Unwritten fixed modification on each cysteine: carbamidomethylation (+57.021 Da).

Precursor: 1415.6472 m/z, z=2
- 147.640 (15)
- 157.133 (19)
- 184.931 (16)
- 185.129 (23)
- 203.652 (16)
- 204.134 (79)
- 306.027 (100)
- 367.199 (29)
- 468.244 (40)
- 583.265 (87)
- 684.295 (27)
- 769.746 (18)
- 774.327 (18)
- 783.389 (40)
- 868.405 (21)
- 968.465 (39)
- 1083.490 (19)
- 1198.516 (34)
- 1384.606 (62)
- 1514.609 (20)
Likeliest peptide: IALDDEGTAGGWLFWDDGQSIDTYGK
Chance of being right: 90%
Modifications: none; Molecular formula: C127H180N30O44; Backbone bonds with an ion: 10 of 25; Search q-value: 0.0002; From protein: Maltase-glucoamylase (MGAM, O43451); Measured neutral mass: 2829.280 Da; Residues the ladder does not order: I1-A2, L3-F14, G18-Q19, S20-I21, G25-K26
Peak identities:
- a(2), 157.133
- b(2), 185.129
- y(2), 204.134
- y(3), 367.199
- y(4), 468.244
- y(5), 583.265
- y(7), 783.389
- b(9)-H2O, 868.405
- y(9), 968.465
- y(10), 1083.490
- y(11), 1198.516
- y(12), 1384.606

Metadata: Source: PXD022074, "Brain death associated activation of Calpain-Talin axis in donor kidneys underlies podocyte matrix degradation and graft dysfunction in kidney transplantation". The analysed material came from Homo sapiens. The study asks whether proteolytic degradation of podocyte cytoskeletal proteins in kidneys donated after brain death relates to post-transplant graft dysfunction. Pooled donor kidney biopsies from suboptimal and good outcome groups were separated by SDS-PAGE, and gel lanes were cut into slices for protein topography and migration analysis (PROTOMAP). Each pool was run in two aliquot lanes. The sample: run type: fraction series; material: kidney cortex biopsy, pooled; fraction: gel slice 03. Proteolysis was carried out with trypsin. Spectra from Q Exactive HF.